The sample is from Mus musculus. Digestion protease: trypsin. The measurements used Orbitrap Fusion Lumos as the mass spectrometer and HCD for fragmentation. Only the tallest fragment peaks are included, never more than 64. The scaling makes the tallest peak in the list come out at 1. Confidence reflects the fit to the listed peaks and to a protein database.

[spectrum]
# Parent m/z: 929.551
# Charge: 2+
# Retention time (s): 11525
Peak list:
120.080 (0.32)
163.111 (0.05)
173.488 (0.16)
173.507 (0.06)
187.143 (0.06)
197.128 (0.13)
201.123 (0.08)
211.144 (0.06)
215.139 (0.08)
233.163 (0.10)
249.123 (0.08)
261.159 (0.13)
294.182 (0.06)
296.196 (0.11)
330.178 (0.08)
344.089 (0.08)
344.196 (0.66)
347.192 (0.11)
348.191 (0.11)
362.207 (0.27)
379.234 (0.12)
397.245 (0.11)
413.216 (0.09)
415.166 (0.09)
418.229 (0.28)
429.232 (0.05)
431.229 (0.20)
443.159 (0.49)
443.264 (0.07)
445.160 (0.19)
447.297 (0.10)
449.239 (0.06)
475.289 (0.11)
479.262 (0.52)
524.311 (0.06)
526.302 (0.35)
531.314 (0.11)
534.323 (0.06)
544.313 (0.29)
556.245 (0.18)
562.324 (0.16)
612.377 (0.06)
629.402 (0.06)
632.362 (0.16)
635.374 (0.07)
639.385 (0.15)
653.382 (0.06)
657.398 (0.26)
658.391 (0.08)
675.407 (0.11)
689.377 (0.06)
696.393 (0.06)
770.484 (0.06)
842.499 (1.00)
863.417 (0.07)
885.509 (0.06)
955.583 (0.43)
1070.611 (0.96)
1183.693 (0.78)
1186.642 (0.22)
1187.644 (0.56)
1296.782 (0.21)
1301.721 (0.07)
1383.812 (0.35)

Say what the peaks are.
842.499 [y8] | 1070.611 [y10] | 1183.693 [y11] | 344.196 [b3-H2O] | 955.583 [y9] | 1383.812 [y13] | 120.080 [F immonium] | 544.313 [b5-H2O] | 418.229 [y4] | 362.207 [b3] | 657.398 [b6-H2O] | 1296.782 [y12] | 562.324 [b5] | 632.362 [y6] | 197.128 [b2-H2O] | 261.159 [internal FL] | 475.289 [b4] | 348.191 [internal FLS] | 347.192 [y3] | 531.314 [y5] | 675.407 [b6] | 447.297 [a4] | 233.163 [internal FL-CO] | 215.139 [b2] | 249.123 [internal TF] | 201.123 [internal LS] | 885.509 [b8-H2O] | 449.239 [internal TFLS] | 211.144 [internal LP] | 770.484 [b7-H2O] | 187.143 [a2] | 429.232 [internal SLLD]

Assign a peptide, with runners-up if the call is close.
LTFLSLLDLPLTIAAEK, probability 0.99

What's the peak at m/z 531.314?
m/z 531.314 = y5; the last 5 residues (IAAEK), charge 1+.